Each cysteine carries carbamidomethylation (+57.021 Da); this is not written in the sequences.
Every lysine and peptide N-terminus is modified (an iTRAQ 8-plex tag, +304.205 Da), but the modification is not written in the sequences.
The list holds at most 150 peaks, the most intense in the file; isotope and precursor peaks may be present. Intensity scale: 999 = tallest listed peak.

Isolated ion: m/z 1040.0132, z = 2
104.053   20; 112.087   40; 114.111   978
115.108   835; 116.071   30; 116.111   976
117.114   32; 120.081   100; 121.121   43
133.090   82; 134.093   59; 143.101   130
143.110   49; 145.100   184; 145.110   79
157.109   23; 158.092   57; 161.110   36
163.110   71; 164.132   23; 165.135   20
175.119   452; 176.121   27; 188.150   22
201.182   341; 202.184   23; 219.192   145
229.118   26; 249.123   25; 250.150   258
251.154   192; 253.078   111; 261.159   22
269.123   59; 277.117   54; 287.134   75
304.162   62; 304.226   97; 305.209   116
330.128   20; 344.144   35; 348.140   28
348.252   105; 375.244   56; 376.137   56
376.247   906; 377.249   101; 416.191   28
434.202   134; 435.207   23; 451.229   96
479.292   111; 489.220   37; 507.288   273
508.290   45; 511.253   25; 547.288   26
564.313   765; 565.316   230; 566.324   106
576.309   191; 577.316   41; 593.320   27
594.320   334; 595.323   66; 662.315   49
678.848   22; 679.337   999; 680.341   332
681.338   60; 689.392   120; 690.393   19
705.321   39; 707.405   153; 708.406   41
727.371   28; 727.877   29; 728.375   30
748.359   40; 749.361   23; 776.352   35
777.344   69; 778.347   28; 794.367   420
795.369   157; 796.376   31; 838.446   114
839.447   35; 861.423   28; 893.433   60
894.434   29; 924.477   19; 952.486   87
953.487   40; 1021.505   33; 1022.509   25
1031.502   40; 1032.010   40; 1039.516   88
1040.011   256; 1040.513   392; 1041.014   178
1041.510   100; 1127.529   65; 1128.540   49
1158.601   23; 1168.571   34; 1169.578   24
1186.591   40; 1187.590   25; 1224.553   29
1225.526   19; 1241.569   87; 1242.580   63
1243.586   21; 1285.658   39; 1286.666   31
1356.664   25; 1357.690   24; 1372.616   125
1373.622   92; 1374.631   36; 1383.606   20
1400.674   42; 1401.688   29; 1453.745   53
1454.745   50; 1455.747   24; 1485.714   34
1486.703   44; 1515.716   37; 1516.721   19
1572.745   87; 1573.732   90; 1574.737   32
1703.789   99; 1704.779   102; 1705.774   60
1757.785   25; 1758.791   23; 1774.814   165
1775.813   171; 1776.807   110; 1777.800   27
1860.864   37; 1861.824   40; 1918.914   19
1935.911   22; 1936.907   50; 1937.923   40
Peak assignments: 175.119 y1, 304.162 y2, 451.229 y3, 564.313 y4, 679.337 y5, 794.367 y6, 893.433 y7, 1127.529 y9, 1241.569 y10, 1372.616 y11, 1485.714 y12, 1572.745 y13, 1703.789 y14, 376.247 b1, 507.288 b2, 594.320 b3, 707.405 b4, 838.446 b5, 952.486 b6, 1186.591 b8, 1285.658 b9, 1400.674 b10, 1515.716 b11, 157.109 y1-18, 158.092 y1-17, 287.134 y2-17, 434.202 y3-17, 547.288 y4-17, 662.315 y5-17, 776.352 y6-18, 777.344 y6-17, 1224.553 y10-17, 576.309 b3-18, 689.392 b4-18, 1021.505 b7-18, 1168.571 b8-18, 348.252 a1, 479.292 a2, 1031.502 precursor-17(2+), 1040.011 precursor(2+), 229.118 internal-DI, 249.123 internal-FE-28, 261.159 internal-IF, 277.117 internal-FE, 330.128 internal-VN[+0.9840]D, 344.144 internal-N[+0.9840]DI, 104.053 imm M, 112.087 imm R-17, 305.209 intact tag, 114.111 reporter ion, 115.108 reporter ion, 116.111 reporter ion, 117.114 reporter ion, 121.121 reporter ion, 176.121 y1+i, 377.249 b1+i, 435.207 y3-17+i, 508.290 b2+i, 565.316 y4+i, 566.324 y4+2i, 577.316 b3-18+i, 595.323 b3+i, 680.341 y5+i, 681.338 y5+2i, 690.393 b4-18+i, 708.406 b4+i, 778.347 y6-17+i, 795.369 y6+i, 796.376 y6+2i, 839.447 b5+i, 894.434 y7+i, 953.487 b6+i, 1022.509 b7-18+i, 1032.010 precursor-17(2+)+i, 1040.513 precursor(2+)+i, 1041.014 precursor(2+)+2i, 1041.510 precursor(2+)+3i, 1128.540 y9+i, 1169.578 b8-18+i, 1187.590 b8+i, 1242.580 y10+i, 1243.586 y10+2i, 1286.666 b9+i, 1373.622 y11+i, 1374.631 y11+2i, 1401.688 b10+i, 1516.721 b11+i, 1704.779 y14+i, 1705.774 y14+2i
Likeliest peptide: AMSIMNSFVN[+0.9840]DIFER [high]
Modifications: deamidation on N10
Chemical formula: C84[13C]7H143N22[15N]O28S2
Precursor error: -0.1 ppm
Intensity explained: 77%
Order taken from the database: S7-F8

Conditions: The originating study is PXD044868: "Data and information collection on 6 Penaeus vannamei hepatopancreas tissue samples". In terms of species, the sample is from Penaeus vannamei. Recorded for this sample: material: hepatopancreas; treatment: white spot syndrome virus infection; time: 12 h post infection. Digest: trypsin. Spectra were acquired on Q Exactive HF.